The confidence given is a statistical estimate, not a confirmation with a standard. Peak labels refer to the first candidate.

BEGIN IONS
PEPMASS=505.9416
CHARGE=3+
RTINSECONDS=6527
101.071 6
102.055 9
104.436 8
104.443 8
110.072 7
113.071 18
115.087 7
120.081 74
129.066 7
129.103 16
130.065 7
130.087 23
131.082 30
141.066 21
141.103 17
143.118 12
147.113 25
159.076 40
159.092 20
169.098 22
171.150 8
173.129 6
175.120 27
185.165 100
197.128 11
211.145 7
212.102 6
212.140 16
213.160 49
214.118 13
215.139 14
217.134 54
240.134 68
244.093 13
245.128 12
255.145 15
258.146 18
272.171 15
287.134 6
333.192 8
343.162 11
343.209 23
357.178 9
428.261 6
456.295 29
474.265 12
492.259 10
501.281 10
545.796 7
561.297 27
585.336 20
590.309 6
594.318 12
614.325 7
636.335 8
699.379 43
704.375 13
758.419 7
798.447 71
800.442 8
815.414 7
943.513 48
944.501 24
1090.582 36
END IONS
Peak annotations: 147.11: y1, 333.19: y2, 501.28: y4, 943.51: y8, 1090.58: y9, 545.80: y9²⁺, 594.32: y10²⁺, 159.08: b2, 258.15: b3, 129.10: y1-H2O, 130.09: y1-NH3, 141.07: b2-H2O, 240.13: b3-H2O, 131.08: a2, 287.13: internal GQT, 101.07: imm(Q), 120.08: imm(F), 159.09: imm(W)
Candidate peptides:
  GTVAPFGQTRPAWK 99%
PTMs: none
Molecular formula: C70H106N20O18
Calculated monoisotopic mass: 1514.7994 Da
Precursor mass error: +2.4 ppm
Bond coverage: 8 of 13
Residues the ladder does not order: G1-T2, G7-R10, P11-A12

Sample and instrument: Organism(s): Bordetella bronchiseptica. The sample: material: cells; medium: Stainer-Scholte medium. Cleavage enzyme: trypsin. Instrument of acquisition: Q Exactive.